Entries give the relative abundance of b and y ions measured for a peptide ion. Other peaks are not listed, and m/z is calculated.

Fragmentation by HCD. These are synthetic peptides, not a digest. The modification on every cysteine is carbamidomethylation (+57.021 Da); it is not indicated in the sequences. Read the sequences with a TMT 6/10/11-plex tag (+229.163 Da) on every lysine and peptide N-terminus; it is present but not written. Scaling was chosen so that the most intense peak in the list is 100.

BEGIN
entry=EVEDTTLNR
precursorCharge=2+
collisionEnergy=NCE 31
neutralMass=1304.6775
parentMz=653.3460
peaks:
1131.573, 17 (b8)
1017.530, 11 (b7)
947.479, 21 (y8)
904.446, 28 (b6)
848.411, 11 (y7)
803.398, 14 (b5)
719.368, 14 (y6)
702.351, 83 (b4)
604.341, 100 (y5)
587.324, 25 (b3)
503.294, 5 (y4)
458.281, 16 (b2)
402.246, 5 (y3)
359.213, 39 (b1)
289.162, 5 (y2)
175.119, 43 (y1)
END

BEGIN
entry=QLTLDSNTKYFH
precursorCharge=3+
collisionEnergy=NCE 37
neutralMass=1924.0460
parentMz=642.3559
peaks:
1102.594, 3 (b8)
1001.547, 3 (b7)
887.504, 25 (b6)
885.496, 7 (b11(2+))
823.466, 6 (y4)
811.961, 8 (b10(2+))
800.472, 31 (b5)
730.430, 19 (b9(2+))
685.445, 6 (b4)
572.361, 27 (b3)
563.298, 2 (y7(2+))
471.313, 11 (b2)
466.208, 3 (y3)
462.761, 1 (y5(2+))
358.229, 19 (b1)
303.145, 12 (y2)
156.077, 100 (y1)
120.081, 13 (immonium F)
END

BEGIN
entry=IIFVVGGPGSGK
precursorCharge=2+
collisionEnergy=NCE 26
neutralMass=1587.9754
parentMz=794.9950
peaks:
1246.736, 40 (y11)
1213.714, 3 (b11)
1156.693, 5 (b10)
1133.652, 46 (y10)
1069.661, 3 (b9)
986.583, 30 (y9)
915.586, 32 (b7)
887.515, 69 (y8)
858.565, 31 (b6)
801.544, 73 (b5)
788.446, 100 (y7)
731.425, 39 (y6)
702.475, 66 (b4)
674.403, 37 (y5)
623.871, 2 (y11(2+))
603.407, 39 (b3)
577.351, 3 (y4)
567.329, 2 (y10(2+))
520.329, 5 (y3)
456.338, 49 (b2)
444.261, 2 (y8(2+))
433.297, 10 (y2)
376.276, 7 (y1)
343.254, 54 (b1)
END

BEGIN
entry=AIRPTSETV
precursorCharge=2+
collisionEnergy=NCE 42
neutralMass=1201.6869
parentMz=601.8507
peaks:
984.568, 12 (b7)
902.494, 24 (y8)
789.410, 8 (y7)
633.309, 34 (y6)
570.393, 14 (b3)
543.311, 36 (b8(2+))
492.787, 66 (b7(2+))
428.266, 14 (b6(2+))
414.291, 88 (b2)
384.750, 8 (b5(2+))
334.226, 4 (b4(2+))
301.207, 92 (b1)
219.134, 100 (y2)
118.086, 40 (y1)
END

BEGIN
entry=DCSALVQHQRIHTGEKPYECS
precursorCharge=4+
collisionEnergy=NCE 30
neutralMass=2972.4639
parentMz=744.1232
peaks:
1050.018, 12 (y15(2+))
1003.508, 12 (b7)
985.989, 19 (y14(2+))
981.494, 6 (b15(2+))
917.459, 12 (y13(2+))
903.471, 19 (b19(3+))
875.449, 12 (b6)
853.430, 12 (y12(2+))
837.938, 12 (b12(2+))
776.381, 31 (b5)
773.751, 100 (b16(3+))
769.409, 6 (b11(2+))
733.371, 12 (y16(3+))
712.867, 12 (b10(2+))
700.348, 6 (y15(3+))
663.297, 31 (b4)
655.239, 19 (y5)
654.665, 6 (b15(3+))
592.260, 6 (b3)
558.961, 12 (b12(3+))
345.197, 19 (b1)
266.081, 12 (y2)
END

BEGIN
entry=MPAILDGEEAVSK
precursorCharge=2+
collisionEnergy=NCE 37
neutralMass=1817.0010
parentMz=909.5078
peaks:
1457.805, 30 (y12)
1442.740, 2 (b12)
1360.752, 4 (y11)
1355.708, 4 (b11)
1289.715, 6 (y10)
1256.639, 9 (b10)
1185.602, 9 (b9)
1176.631, 19 (y9)
1063.547, 22 (y8)
1056.560, 11 (b8)
948.520, 49 (y7)
927.517, 3 (b7)
891.498, 6 (y6)
870.496, 28 (b6)
762.456, 19 (y5)
755.469, 12 (b5)
642.385, 30 (b4)
633.413, 25 (y4)
562.376, 19 (y3)
529.301, 33 (b3)
463.308, 54 (y2)
458.263, 8 (b2)
376.276, 41 (y1)
361.211, 100 (b1)
END

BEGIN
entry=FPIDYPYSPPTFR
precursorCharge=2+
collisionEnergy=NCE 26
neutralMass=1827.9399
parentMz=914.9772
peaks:
1654.835, 2 (b12)
1452.716, 58 (y12)
1355.663, 2 (y11)
1242.579, 6 (y10)
1212.614, 13 (b8)
1127.552, 81 (y9)
1125.582, 3 (b7)
964.489, 22 (y8)
867.436, 3 (y7)
865.466, 30 (b5)
726.862, 7 (y12(2+))
704.373, 4 (y6)
702.402, 98 (b4)
617.341, 14 (y5)
587.375, 6 (b3)
474.291, 3 (b2)
377.239, 100 (b1)
322.187, 2 (y2)
175.119, 9 (y1)
END

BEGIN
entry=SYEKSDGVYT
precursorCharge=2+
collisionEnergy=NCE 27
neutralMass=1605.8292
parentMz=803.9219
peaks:
1324.715, 1 (b8)
1290.641, 2 (y9)
1127.578, 1 (y8)
998.536, 2 (y7)
744.393, 53 (b9(2+))
662.861, 54 (b8(2+))
613.327, 11 (b7(2+))
609.308, 4 (b3)
584.816, 100 (b6(2+))
527.303, 3 (b5(2+))
480.266, 2 (b2)
317.202, 3 (b1)
283.129, 3 (y2)
END

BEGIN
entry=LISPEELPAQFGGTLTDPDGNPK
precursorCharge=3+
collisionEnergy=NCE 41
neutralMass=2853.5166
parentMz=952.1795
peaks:
1400.722, 1 (y12)
1307.741, 5 (b10)
1185.631, 2 (y9)
1179.682, 7 (b9)
1108.645, 3 (b8)
1072.547, 8 (y8)
1011.592, 57 (b7)
971.500, 7 (y7)
898.508, 100 (b6)
856.473, 58 (y6)
769.466, 26 (b5)
759.420, 7 (y5)
644.393, 32 (y4)
587.371, 5 (y3)
543.370, 42 (b3)
473.328, 87 (y2)
456.338, 30 (b2)
428.740, 2 (y6(2+))
376.276, 11 (y1)
343.254, 22 (b1)
END

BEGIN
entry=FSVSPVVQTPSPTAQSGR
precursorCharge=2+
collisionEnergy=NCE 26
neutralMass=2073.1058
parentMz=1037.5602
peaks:
1424.749, 40 (y14)
1174.667, 20 (b9)
1073.619, 20 (b8)
1001.501, 20 (y10)
945.561, 20 (b7)
900.453, 40 (y9)
846.492, 20 (b6)
650.371, 100 (b4)
563.339, 60 (b3)
377.239, 40 (b1)
END

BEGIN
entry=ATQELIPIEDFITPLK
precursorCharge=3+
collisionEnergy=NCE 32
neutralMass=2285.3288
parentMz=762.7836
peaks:
1486.799, 3 (b11)
1401.819, 4 (y10)
1339.731, 8 (b10)
1224.704, 2 (b9)
1191.682, 3 (y8)
1095.661, 5 (b8)
1062.640, 4 (y7)
947.613, 3 (y6)
885.524, 100 (b6)
800.544, 12 (y5)
772.440, 33 (b5)
701.413, 3 (y10(2+))
687.460, 46 (y4)
659.356, 13 (b4)
586.413, 73 (y3)
530.314, 2 (b3)
489.360, 6 (y2)
376.276, 15 (y1)
344.234, 5 (y4(2+))
293.710, 13 (y3(2+))
END

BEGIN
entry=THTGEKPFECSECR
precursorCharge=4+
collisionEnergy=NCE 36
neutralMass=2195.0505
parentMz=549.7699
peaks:
1084.419, 52 (y8)
987.366, 42 (y7)
864.898, 15 (y12(2+))
840.297, 54 (y6)
814.374, 42 (y11(2+))
785.863, 11 (y10(2+))
755.389, 15 (b5)
743.409, 13 (b9(2+))
721.342, 24 (y9(2+))
711.255, 72 (y5)
678.887, 7 (b8(2+))
674.654, 4 (b13(3+))
626.346, 7 (b4)
569.324, 4 (b3)
556.827, 100 (b6(2+))
551.224, 45 (y4)
549.285, 44 (b10(3+))
542.713, 22 (y8(2+))
495.942, 11 (b9(3+))
468.277, 44 (b2)
464.192, 13 (y3)
452.927, 11 (b8(3+))
403.905, 14 (b7(3+))
378.198, 34 (b5(2+))
371.554, 58 (b6(3+))
356.131, 4 (y5(2+))
335.150, 37 (y2)
331.218, 19 (b1)
313.677, 21 (b4(2+))
285.166, 24 (b3(2+))
276.116, 2 (y4(2+))
234.642, 25 (b2(2+))
175.119, 21 (y1)
END

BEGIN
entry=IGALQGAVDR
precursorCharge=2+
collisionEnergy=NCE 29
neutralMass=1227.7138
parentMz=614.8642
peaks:
1054.609, 79 (b9)
939.582, 14 (b8)
886.474, 66 (y9)
840.514, 21 (b7)
829.453, 8 (y8)
769.477, 9 (b6)
758.416, 9 (y7)
712.456, 17 (b5)
645.331, 9 (y6)
584.397, 19 (b4)
517.273, 11 (y5)
471.313, 15 (b3)
400.276, 8 (b2)
343.254, 44 (b1)
290.146, 2 (y2)
175.119, 100 (y1)
END

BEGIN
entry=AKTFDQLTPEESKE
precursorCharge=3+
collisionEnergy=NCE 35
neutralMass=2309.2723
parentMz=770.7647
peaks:
1363.799, 2 (b8)
1289.679, 2 (y9)
1262.751, 3 (b7)
1161.620, 3 (y8)
1149.667, 5 (b6)
1048.536, 10 (y7)
1021.608, 7 (b5)
1005.543, 2 (y13(2+))
947.488, 54 (y6)
859.972, 1 (b11(2+))
850.436, 8 (y5)
795.451, 2 (b10(2+))
721.393, 16 (y4)
682.403, 33 (b8(2+))
658.465, 2 (b2)
631.879, 45 (b7(2+))
592.350, 16 (y3)
575.337, 68 (b6(2+))
524.772, 3 (y7(2+))
511.308, 100 (b5(2+))
505.318, 6 (y2)
474.248, 15 (y6(2+))
453.794, 4 (b4(2+))
380.260, 3 (b3(2+))
329.736, 2 (b2(2+))
301.207, 2 (b1)
END